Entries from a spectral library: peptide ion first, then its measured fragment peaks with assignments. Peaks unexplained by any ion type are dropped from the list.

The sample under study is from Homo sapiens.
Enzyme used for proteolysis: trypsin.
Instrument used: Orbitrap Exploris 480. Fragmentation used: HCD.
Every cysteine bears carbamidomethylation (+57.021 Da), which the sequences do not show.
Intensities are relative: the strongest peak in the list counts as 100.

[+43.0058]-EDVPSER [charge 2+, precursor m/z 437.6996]
145.061/16 "a1"
158.092/2 "y1-NH3"
173.056/44 "b1"
175.119/24 "y1"
185.091/2 "internal-PS"
197.128/2 "internal-VP"
217.082/2 "internal-SE"
244.627/14 "y4++"
288.082/28 "b2"
359.156/3 "a3"
369.141/2 "b3-H2O"
374.166/3 "y3-NH3"
387.153/2 "b3"
391.195/7 "y3"
471.219/11 "y4-NH3"
488.246/100 "y4"
587.315/13 "y5"
702.341/19 "y6"
Estimated probability: 0.90